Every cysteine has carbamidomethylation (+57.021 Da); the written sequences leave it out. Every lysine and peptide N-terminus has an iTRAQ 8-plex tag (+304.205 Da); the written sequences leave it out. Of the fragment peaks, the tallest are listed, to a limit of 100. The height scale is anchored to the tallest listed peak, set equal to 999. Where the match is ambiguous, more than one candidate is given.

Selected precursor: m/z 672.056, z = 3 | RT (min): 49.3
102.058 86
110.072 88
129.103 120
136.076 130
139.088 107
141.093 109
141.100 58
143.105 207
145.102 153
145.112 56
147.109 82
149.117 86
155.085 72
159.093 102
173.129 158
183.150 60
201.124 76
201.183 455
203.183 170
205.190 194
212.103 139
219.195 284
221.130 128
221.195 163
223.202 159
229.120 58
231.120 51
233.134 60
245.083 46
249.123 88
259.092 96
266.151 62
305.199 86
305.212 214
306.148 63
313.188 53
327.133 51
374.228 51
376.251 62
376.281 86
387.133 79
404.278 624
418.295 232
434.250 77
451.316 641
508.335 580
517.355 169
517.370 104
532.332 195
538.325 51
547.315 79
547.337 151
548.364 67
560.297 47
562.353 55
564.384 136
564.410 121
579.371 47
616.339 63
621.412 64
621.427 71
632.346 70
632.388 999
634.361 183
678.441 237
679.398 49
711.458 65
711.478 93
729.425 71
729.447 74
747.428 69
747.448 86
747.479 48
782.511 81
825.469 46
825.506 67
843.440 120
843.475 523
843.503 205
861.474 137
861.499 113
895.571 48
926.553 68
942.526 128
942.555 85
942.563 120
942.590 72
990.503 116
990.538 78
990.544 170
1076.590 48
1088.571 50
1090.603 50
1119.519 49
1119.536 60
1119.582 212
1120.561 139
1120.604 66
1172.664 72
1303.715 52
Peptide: IESLNEEIAFLK (50%) / IESLNEELAFLK (50%)
Leucine and isoleucine cannot be told apart here.
Measured neutral mass: 2013.146 Da
What each peak is for the first candidate:
  451.316 y1
  564.410 y2
  711.478 y3
  782.511 y4
  418.295 b1
  547.337 b2
  634.361 b3
  747.448 b4
  861.499 b5
  990.538 b6
  1119.582 b7
  1303.715 b9
  729.447 b4-H2O
  843.475 b5-H2O
  305.212 whole tag

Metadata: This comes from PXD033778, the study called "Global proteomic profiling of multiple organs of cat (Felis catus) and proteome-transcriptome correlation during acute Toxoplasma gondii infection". The biological material was derived from Felis catus. Sample conditions: time: 7 days post-infection. Enzyme: trypsin. The instrument in this experiment was TripleTOF 5600.